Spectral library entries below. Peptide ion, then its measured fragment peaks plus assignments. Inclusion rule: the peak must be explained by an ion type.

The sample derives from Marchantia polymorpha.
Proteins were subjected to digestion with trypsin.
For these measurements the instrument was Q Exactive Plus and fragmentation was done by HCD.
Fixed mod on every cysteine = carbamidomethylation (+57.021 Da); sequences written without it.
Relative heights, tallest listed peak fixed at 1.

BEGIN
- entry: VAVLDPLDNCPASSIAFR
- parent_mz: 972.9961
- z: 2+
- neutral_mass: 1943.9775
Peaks
m=120.081;h=0.05 <F immonium>
m=143.118;h=0.10 <a2>
m=169.098;h=0.03 <int PA>
m=171.112;h=0.49 <b2>
m=175.119;h=0.12 <y1>
m=183.149;h=0.08 <int PL-CO>
m=185.164;h=0.06 <int VL-CO>
m=211.144;h=0.09 <int PL>
m=213.159;h=0.07 <int VL>
m=229.118;h=0.03 <int LD>
m=270.180;h=0.60 <b3>
m=284.197;h=0.05 <int AVL>
m=322.186;h=0.10 <y2>
m=326.170;h=0.15 <int LDP>
m=328.186;h=0.31 <int VLD>
m=355.270;h=0.07 <a4>
m=383.263;h=0.08 <b4>
m=393.223;h=0.22 <y3>
m=399.222;h=0.17 <int AVLD>
m=440.214;h=0.06 <int PLDN>
m=441.200;h=0.04 <int DPLD>
m=470.298;h=0.05 <a5>
m=498.291;h=0.19 <b5>
m=506.308;h=0.06 <y4>
m=593.340;h=0.09 <y5>
m=595.344;h=0.03 <b6>
m=680.369;h=0.07 <y6>
m=708.430;h=0.03 <b7>
m=715.844;h=0.06 <y13-NH3^2>
m=724.352;h=0.73 <y13^2>
m=751.407;h=0.04 <y7>
m=781.868;h=0.09 <y14^2>
m=848.459;h=0.53 <y8>
m=1008.489;h=0.17 <y9>
m=1097.539;h=0.03 <b10>
m=1122.532;h=0.29 <y10>
m=1237.562;h=0.29 <y11>
m=1350.637;h=0.09 <y12>
m=1430.681;h=0.04 <y13-NH3>
m=1447.697;h=1.00 <y13>
m=1562.723;h=0.30 <y14>
m=1675.816;h=0.06 <y15>
m=1676.818;h=0.07 <y15+i>
END
Posterior probability: 0.99

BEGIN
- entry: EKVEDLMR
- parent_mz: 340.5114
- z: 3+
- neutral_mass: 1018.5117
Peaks
m=102.055;h=0.19 <a1>
m=104.053;h=0.10 <M immonium>
m=112.087;h=0.04 <R-NH3 immonium>
m=158.091;h=0.10 <y1-NH3>
m=175.119;h=0.69 <y1>
m=210.125;h=0.05 <y3^2>
m=240.134;h=0.29 <b2-H2O>
m=289.132;h=0.13 <y2-NH3>
m=306.159;h=1.00 <y2>
m=357.213;h=0.03 <b3>
m=419.242;h=0.25 <y3>
m=468.245;h=0.09 <b4-H2O>
m=534.269;h=0.12 <y4>
m=583.271;h=0.15 <b5-H2O>
m=601.282;h=0.04 <b5>
END
Posterior probability: 0.99